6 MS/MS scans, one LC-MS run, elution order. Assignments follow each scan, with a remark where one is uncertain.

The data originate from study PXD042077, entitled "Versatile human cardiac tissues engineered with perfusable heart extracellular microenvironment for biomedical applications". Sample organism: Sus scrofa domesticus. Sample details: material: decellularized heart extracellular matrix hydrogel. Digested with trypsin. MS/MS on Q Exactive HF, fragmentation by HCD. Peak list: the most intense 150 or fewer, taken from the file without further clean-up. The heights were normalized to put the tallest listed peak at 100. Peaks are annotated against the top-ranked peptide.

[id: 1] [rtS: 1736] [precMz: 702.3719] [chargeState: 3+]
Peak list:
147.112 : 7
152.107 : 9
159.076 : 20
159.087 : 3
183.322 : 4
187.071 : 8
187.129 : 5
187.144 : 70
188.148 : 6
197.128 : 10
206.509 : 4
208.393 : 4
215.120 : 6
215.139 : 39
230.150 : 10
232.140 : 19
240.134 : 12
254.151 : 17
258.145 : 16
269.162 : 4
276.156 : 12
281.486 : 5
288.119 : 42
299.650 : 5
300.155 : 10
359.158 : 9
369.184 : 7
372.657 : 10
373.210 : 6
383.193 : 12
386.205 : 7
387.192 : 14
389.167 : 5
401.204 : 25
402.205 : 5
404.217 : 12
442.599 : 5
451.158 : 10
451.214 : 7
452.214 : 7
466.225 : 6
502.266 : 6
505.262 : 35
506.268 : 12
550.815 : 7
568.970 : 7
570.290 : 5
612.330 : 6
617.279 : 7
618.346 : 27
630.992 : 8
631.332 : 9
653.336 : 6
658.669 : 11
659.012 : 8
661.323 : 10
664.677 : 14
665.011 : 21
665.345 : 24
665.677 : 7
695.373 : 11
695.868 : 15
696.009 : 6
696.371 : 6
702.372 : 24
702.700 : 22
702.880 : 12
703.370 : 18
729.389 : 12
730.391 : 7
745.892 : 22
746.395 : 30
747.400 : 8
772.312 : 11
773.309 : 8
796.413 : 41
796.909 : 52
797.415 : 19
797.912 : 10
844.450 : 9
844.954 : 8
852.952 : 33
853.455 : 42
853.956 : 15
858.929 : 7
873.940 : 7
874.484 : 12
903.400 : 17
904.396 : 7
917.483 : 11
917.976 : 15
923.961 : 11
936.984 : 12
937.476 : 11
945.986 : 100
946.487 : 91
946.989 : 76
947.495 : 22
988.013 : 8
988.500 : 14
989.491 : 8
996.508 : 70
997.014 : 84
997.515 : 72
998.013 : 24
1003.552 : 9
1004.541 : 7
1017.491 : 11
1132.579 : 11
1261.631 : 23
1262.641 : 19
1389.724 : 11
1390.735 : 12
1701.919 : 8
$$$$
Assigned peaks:
147.112	y1
159.076	internal TG
187.071	internal GE
187.144	a2
188.148	a2 M+1
197.128	b2-H2O
215.139	b2
230.150	internal TK
254.151	b3-H2O
258.145	y2-H2O
276.156	y2
288.119	internal TGE
300.155	internal GEI
359.158	internal TQE
373.210	a4
383.193	b4-H2O
386.205	y3-H2O
387.192	y3-NH3
401.204	b4
402.205	b4 M+1
404.217	y3
502.266	y8 2+
505.262	y4
506.268	y4 M+1
618.346	y5
630.992	y16 3+
664.677	y17 3+
665.011	y17 3+ M+1
665.345	y17 3+ M+2
665.677	y17 3+ M+3
695.373	y11 2+
695.868	y11 2+ M+1
696.371	y11 2+ M+2
702.372	p 3+
729.389	y6-NH3
730.391	y6-NH3 M+1
745.892	y12 2+
746.395	y6
747.400	y6 M+1
796.413	y13 2+
796.909	y13 2+ M+1
797.415	y13 2+ M+2
797.912	y13 2+ M+3
844.450	y14-NH3 2+
844.954	y14-NH3 2+ M+1
852.952	y14 2+
853.455	y14 2+ M+1
853.956	y14 2+ M+2
874.484	y7
917.483	y15 2+
936.984	y16-H2O 2+
945.986	y16 2+
946.487	y16 2+ M+1
946.989	y16 2+ M+2
947.495	y16 2+ M+3
988.013	y17-NH3 2+
996.508	y17 2+
997.014	y17 2+ M+1
997.515	y17 2+ M+2
998.013	y17 2+ M+3
1003.552	y8
1132.579	y9
1261.631	y10
1262.641	y10 M+1
1389.724	y11
1390.735	y11 M+1
1701.919	b15
Assignment: ITGEITTKEEQ(+0.98)KQITQEK
Match confidence: very likely
Alternative assignments: ITGEITTKEEQKQ(+0.98)ITQEK [long shot]
These differ only in where the modification sits.
Mods: deamidation on Q11 | Calculated mass: 2104.0899 Da | Bonds covered: 17 of 17 | Order not fixed by the main ion series: none

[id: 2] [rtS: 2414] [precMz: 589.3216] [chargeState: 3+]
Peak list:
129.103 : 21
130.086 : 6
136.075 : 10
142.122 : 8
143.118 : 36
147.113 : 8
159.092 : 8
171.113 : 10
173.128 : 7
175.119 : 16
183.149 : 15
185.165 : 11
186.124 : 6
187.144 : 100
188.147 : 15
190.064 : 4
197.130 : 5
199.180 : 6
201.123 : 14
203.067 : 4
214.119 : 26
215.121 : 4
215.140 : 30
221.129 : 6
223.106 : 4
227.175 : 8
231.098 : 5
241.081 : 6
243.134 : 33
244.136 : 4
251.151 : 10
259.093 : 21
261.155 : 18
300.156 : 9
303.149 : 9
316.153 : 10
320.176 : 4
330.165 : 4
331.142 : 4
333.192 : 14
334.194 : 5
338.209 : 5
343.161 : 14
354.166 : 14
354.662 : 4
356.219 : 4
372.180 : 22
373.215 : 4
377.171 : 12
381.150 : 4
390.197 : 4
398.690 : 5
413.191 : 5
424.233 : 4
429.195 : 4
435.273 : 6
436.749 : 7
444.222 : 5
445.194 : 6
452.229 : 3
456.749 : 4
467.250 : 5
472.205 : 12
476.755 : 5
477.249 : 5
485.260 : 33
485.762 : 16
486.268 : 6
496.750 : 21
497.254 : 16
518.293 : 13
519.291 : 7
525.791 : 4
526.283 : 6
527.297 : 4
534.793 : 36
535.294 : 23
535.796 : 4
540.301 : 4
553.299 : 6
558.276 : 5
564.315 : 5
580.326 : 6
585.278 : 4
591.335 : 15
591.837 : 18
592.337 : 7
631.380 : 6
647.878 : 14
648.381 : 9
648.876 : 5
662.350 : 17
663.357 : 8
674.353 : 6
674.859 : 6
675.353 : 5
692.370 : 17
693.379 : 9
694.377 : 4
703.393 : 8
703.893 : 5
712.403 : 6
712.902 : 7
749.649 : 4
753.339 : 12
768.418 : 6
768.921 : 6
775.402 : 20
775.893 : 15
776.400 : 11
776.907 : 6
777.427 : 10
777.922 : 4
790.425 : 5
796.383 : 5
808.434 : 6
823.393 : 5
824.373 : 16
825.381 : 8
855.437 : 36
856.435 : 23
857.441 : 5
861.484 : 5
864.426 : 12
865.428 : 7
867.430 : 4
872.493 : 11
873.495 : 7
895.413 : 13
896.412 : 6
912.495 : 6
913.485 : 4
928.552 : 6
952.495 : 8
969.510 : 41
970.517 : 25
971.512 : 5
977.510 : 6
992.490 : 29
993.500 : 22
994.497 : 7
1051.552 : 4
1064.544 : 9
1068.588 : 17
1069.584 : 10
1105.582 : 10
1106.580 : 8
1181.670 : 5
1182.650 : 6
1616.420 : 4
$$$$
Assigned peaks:
129.103	y1-H2O
130.086	y1-NH3
147.113	y1
186.124	a2
214.119	b2
215.121	b2 M+1
261.155	y2
338.209	internal ELL-H2O
343.161	b3
356.219	internal ELL
390.197	y3
456.749	y8 2+
472.205	b4
485.260	y9 2+
485.762	y9 2+ M+1
486.268	y9 2+ M+2
518.293	y4
525.791	y10-H2O 2+
526.283	y10-NH3 2+
534.793	y10 2+
535.294	y10 2+ M+1
535.796	y10 2+ M+2
591.335	y11 2+
591.837	y11 2+ M+1
592.337	y11 2+ M+2
631.380	y5
647.878	y12 2+
648.381	y12 2+ M+1
703.393	y13-H2O 2+
703.893	y13-H2O 2+ M+1
712.403	y13 2+
712.902	y13 2+ M+1
912.495	y8
952.495	y9-NH3
969.510	y9
970.517	y9 M+1
971.512	y9 M+2
1051.552	y10-NH3
1068.588	y10
1069.584	y10 M+1
1181.670	y11
Assignment: (+43.01)-GLEELLVGGSHLKENK
Match confidence: likely

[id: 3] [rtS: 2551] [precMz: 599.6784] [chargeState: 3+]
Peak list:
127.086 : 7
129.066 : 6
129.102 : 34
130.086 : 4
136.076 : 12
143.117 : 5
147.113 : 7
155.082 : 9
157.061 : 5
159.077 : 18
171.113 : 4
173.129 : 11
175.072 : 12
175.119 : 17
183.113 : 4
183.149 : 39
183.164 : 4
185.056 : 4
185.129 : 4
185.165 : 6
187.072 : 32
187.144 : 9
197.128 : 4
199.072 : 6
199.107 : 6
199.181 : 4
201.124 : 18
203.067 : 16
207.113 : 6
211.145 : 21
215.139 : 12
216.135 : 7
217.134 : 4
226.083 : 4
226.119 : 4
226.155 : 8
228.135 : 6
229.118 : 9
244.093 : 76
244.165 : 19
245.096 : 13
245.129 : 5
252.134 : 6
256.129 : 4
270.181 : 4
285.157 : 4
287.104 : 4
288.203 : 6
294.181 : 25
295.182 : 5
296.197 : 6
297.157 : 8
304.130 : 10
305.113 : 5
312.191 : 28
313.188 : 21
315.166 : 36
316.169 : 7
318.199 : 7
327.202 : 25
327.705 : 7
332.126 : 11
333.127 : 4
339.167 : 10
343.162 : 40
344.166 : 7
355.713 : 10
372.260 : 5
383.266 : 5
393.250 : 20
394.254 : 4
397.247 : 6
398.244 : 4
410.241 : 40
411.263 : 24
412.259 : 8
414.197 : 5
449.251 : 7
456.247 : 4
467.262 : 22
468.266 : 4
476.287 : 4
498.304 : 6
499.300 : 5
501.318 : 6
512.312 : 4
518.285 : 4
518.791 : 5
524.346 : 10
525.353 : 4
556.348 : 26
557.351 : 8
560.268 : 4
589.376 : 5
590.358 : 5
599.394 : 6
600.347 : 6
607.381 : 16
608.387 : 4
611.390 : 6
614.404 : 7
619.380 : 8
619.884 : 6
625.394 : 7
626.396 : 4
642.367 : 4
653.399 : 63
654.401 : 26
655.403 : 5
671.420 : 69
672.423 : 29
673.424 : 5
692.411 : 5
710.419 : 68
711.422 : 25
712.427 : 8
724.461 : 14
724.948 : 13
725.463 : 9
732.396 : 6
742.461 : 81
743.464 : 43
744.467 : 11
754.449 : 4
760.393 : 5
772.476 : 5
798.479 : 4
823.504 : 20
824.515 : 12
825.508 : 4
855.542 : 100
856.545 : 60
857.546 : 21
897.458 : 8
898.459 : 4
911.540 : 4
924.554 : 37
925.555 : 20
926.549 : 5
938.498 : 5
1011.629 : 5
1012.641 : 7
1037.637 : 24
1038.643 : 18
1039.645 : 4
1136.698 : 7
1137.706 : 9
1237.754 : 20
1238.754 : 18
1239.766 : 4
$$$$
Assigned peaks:
129.102	y1-H2O
130.086	y1-NH3
147.113	y1
175.072	a2
185.056	b2-H2O
203.067	b2
226.155	y2-H2O
244.165	y2
252.134	internal GPP
294.181	internal PIT-H2O
295.182	internal PIT-H2O M+1
312.191	internal PIT
313.188	internal PSK
318.199	y6-H2O 2+
327.202	y6 2+
327.705	y6 2+ M+1
332.126	b3-H2O
333.127	b3-H2O M+1
339.167	internal GPPS
355.713	y7 2+
372.260	y3
410.241	internal PPSK
411.263	internal PITV
412.259	y8 2+
524.346	internal PITVI
525.353	internal PITVI M+1
556.348	y5
557.351	y5 M+1
560.268	b5
619.380	y12 2+
619.884	y12 2+ M+1
625.394	internal PITVIT
626.396	internal PITVIT M+1
653.399	y6
654.401	y6 M+1
655.403	y6 M+2
692.411	y7-H2O
710.419	y7
711.422	y7 M+1
712.427	y7 M+2
732.396	a7
760.393	b7
823.504	y8
824.515	y8 M+1
924.554	y9
925.555	y9 M+1
1037.637	y10
1038.643	y10 M+1
1039.645	y10 M+2
1136.698	y11
1137.706	y11 M+1
1237.754	y12
1238.754	y12 M+1
1239.766	y12 M+2
Assignment: N(+0.98)SFPITVITLGPPSKPK
Match confidence: near certain
Mods: deamidation on N1 | Calculated mass: 1796.0084 Da | Bonds covered: 12 of 16 | Order not fixed by the main ion series: N1-S2, F3-I5, P13-S14

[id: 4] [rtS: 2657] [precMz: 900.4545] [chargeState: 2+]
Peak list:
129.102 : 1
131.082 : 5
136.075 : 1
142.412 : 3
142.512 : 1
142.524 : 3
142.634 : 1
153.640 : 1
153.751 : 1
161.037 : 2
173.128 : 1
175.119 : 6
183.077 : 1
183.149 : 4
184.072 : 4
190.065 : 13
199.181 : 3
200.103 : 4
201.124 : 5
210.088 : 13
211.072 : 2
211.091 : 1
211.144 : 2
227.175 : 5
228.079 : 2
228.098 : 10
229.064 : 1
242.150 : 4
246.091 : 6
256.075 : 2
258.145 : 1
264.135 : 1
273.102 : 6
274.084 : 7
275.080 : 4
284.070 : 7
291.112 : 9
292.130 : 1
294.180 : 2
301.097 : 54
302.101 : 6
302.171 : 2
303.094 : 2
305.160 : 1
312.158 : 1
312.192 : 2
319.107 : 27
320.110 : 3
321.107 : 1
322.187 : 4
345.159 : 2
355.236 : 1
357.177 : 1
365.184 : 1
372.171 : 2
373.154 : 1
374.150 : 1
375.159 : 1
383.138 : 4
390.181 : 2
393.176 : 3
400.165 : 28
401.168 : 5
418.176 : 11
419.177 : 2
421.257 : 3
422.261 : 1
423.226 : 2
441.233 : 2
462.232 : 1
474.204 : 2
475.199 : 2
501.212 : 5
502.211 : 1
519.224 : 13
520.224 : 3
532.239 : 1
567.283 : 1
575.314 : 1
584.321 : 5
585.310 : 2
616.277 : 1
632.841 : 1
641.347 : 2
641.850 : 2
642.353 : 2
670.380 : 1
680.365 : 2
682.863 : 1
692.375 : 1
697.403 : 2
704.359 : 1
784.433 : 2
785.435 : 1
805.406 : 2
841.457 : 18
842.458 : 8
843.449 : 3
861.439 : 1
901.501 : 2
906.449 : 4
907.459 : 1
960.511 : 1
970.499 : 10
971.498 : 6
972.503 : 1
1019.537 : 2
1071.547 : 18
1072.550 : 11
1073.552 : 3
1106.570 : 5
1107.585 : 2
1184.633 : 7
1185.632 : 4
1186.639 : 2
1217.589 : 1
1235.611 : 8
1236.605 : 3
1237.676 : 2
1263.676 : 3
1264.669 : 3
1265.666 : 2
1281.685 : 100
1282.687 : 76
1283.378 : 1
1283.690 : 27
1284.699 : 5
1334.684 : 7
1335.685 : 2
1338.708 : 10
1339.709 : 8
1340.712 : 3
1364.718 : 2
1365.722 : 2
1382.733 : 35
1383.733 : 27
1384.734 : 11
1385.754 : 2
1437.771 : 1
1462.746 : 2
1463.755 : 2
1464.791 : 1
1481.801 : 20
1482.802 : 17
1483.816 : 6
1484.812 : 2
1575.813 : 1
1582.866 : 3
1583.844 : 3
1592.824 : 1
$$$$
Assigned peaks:
136.075	imm(Y)
173.128	internal TV-CO
175.119	y1
183.149	internal PL-CO
190.065	a1
201.124	internal TV
211.144	internal PL
258.145	internal GSL
291.112	a2
294.180	internal TPL-H2O
301.097	b2-H2O
302.101	b2-H2O M+1
302.171	internal TVT
305.160	y2-NH3
312.192	internal TPL
319.107	b2
320.110	b2 M+1
322.187	y2
390.181	a3
400.165	b3-H2O
401.168	b3-H2O M+1
418.176	b3
419.177	b3 M+1
421.257	y3
422.261	y3 M+1
441.233	internal PLTE
501.212	b4-H2O
502.211	b4-H2O M+1
519.224	b4
520.224	b4 M+1
584.321	y4
616.277	b5
641.347	y11 2+
641.850	y11 2+ M+1
642.353	y11 2+ M+2
682.863	y12-H2O 2+
697.403	y5
784.433	y6
785.435	y6 M+1
841.457	y7
842.458	y7 M+1
970.499	y8
971.498	y8 M+1
972.503	y8 M+2
1071.547	y9
1072.550	y9 M+1
1073.552	y9 M+2
1184.633	y10
1185.632	y10 M+1
1186.639	y10 M+2
1263.676	y11-H2O
1264.669	y11-H2O M+1
1265.666	y11-H2O M+2
1281.685	y11
1282.687	y11 M+1
1283.690	y11 M+2
1284.699	y11 M+3
1364.718	y12-H2O
1365.722	y12-H2O M+1
1382.733	y12
1383.733	y12 M+1
1384.734	y12 M+2
1481.801	y13
1482.802	y13 M+1
1483.816	y13 M+2
1484.812	y13 M+3
Assignment: (+57.02)-C(+57.02)TVTPLTEGSLYVFR
Match confidence: likely

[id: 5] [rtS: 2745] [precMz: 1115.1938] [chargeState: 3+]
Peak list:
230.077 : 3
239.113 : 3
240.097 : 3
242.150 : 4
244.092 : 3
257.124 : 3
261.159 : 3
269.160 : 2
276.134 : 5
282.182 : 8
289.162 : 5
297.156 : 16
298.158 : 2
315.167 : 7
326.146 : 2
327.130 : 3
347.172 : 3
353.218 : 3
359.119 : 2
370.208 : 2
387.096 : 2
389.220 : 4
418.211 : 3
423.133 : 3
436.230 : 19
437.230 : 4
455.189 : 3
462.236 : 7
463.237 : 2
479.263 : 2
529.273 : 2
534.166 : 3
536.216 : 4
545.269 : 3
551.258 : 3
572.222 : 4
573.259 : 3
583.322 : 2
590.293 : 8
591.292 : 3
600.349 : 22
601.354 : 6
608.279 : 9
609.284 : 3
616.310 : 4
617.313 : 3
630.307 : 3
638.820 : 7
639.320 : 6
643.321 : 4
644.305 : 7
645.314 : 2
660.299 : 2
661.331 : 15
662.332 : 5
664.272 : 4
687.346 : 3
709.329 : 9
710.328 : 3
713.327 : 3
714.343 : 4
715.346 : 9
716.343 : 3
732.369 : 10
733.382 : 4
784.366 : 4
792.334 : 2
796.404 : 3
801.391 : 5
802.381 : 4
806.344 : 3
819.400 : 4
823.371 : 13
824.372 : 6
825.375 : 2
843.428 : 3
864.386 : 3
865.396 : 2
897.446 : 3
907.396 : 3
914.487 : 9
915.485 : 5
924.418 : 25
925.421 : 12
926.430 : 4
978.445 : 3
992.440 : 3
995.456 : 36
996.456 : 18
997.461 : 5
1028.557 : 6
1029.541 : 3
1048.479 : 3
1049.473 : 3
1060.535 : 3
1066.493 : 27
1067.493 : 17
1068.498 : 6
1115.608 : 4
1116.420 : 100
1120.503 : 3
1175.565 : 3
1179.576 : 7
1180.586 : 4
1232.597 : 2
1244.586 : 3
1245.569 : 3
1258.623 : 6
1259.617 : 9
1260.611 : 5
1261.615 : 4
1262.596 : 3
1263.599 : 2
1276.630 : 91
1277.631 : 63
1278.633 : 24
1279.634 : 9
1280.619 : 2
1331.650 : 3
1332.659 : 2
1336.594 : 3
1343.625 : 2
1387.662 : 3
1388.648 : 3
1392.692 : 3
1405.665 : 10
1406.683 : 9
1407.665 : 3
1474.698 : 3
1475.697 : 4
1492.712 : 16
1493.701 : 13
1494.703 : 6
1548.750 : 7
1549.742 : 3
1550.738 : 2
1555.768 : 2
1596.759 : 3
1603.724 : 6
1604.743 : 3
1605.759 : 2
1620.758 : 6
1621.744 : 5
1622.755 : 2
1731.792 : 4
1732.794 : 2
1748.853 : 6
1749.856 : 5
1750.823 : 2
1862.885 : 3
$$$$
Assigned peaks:
242.150	internal LQ
244.092	internal QD
257.124	internal QQ
261.159	internal LF
276.134	y4 2+
282.182	internal PLA
289.162	y2
297.156	b3-H2O
298.158	b3-H2O M+1
315.167	b3
347.172	internal FQA
353.218	internal PLAA
370.208	internal LQQ
389.220	internal LFQ
418.211	internal FQAA
423.133	internal DC(+57.02)F
436.230	y3
437.230	y3 M+1
462.236	b4
463.237	b4 M+1
536.216	internal DC(+57.02)FL
551.258	y4
590.293	b5
591.292	b5 M+1
608.279	y5
609.284	y5 M+1
630.307	y12-NH3 2+
638.820	y12 2+
639.320	y12 2+ M+1
643.321	b6-H2O
644.305	b6-NH3
645.314	b6-NH3 M+1
661.331	b6
662.332	b6 M+1
709.329	y6
710.328	y6 M+1
715.346	b7-NH3
716.343	b7-NH3 M+1
732.369	b7
801.391	b8-H2O
802.381	b8-NH3
806.344	y7-NH3
819.400	b8
823.371	y7
824.372	y7 M+1
825.375	y7 M+2
907.396	y8-NH3
924.418	y8
925.421	y8 M+1
926.430	y8 M+2
995.456	y9
996.456	y9 M+1
997.461	y9 M+2
1048.479	y10-H2O
1049.473	y10-NH3
1060.535	b10
1066.493	y10
1067.493	y10 M+1
1068.498	y10 M+2
1175.565	b11
1179.576	y11
1180.586	y11 M+1
1258.623	y12-H2O
1276.630	y12
1277.631	y12 M+1
1278.633	y12 M+2
1279.634	y12 M+3
1387.662	y13-H2O
1388.648	y13-NH3
1405.665	y13
1474.698	y14-H2O
1475.697	y14-H2O M+1
1492.712	y14
1603.724	y15-NH3
1620.758	y15
1731.792	y16-NH3
1732.794	y16-NH3 M+1
Assignment: (+57.02)-GSLFQAASLQDC(+57.02)FLQQSEPLAATNTGDFNR
Match confidence: toss-up

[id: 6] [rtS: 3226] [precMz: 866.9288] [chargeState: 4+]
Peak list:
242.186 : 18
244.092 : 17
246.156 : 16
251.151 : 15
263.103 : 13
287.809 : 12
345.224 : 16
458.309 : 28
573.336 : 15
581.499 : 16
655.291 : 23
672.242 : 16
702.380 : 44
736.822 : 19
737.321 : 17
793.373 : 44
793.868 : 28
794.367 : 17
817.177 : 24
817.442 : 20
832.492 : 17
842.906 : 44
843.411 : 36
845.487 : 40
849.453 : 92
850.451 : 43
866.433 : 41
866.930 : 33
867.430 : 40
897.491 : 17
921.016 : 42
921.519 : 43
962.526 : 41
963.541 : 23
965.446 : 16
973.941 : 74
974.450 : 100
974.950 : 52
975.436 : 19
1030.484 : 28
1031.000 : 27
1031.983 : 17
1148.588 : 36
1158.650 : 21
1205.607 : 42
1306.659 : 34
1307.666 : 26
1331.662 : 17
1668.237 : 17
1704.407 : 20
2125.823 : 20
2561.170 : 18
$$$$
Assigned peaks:
244.092	internal GGE
246.156	y2
251.151	b2
263.103	internal FD
345.224	y3
458.309	y4
573.336	y5
655.291	b11 2+
702.380	y6
736.822	b12 2+
737.321	b12 2+ M+1
793.373	b13 2+
793.868	b13 2+ M+1
794.367	b13 2+ M+2
842.906	b14 2+
843.411	b14 2+ M+1
849.453	y7
850.451	y7 M+1
866.930	p 4+
962.526	y8
973.941	b16 2+
974.450	b16 2+ M+1
974.950	b16 2+ M+2
1030.484	b17 2+
1148.588	y10
1205.607	y11
1306.659	y12
1307.666	y12 M+1
Assignment: LHDSISEEGFH(+57.02)YLVFDLVTGGELFEDIVAR
Match confidence: toss-up
Alternative assignments: LHDSISE(+57.02)EGFHYLVFDLVTGGELFEDIVAR [long shot]; LHDSISEE(+57.02)GFHYLVFDLVTGGELFEDIVAR [long shot]
These differ only in where the modification sits.